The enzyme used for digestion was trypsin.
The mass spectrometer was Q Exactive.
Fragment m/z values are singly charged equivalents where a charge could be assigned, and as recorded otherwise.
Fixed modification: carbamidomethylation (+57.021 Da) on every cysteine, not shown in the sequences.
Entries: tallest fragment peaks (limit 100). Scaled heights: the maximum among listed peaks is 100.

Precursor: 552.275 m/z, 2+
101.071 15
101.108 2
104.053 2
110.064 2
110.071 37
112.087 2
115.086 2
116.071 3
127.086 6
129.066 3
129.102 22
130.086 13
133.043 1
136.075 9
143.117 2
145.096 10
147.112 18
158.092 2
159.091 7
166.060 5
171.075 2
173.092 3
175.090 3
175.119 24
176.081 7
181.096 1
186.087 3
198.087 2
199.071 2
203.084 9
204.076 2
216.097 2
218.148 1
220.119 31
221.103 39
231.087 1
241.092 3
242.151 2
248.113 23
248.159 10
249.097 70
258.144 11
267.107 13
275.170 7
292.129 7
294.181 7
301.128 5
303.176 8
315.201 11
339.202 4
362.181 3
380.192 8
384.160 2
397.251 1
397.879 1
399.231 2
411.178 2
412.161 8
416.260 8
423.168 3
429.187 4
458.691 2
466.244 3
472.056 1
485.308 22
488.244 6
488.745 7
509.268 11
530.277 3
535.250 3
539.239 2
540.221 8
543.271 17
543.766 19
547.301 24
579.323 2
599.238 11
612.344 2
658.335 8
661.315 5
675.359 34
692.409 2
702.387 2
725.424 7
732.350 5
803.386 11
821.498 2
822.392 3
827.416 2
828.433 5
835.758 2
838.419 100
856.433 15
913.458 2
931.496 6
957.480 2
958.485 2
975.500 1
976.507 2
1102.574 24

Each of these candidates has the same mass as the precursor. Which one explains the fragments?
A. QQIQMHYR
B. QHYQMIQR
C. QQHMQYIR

B
A count of matched b and y ions gives 3 for A, 8 for B and 4 for C.

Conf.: confident, 99%
Marked peaks: 101.071 (a1), 104.053 (immonium M), 110.071 (immonium H), 112.087 (immonium R-NH3), 136.075 (immonium Y), 158.092 (y1-NH3), 175.119 (y1), 242.151 (IQ internal), 248.113 (b2-H2O), 249.097 (b2-NH3), 292.129 (YQ internal), 301.128 (HY internal), 303.176 (y2), 399.231 (y3-NH3), 411.178 (b3-H2O), 412.161 (b3-NH3), 416.260 (y3), 423.168 (YQM internal), 429.187 (b3), 488.244 (y7^2+), 530.277 (y4-NH3), 539.239 (b4-H2O), 540.221 (b4-NH3), 543.271 (precursor-H2O^2+), 547.301 (y4), 658.335 (y5-NH3), 675.359 (y5), 838.419 (y6)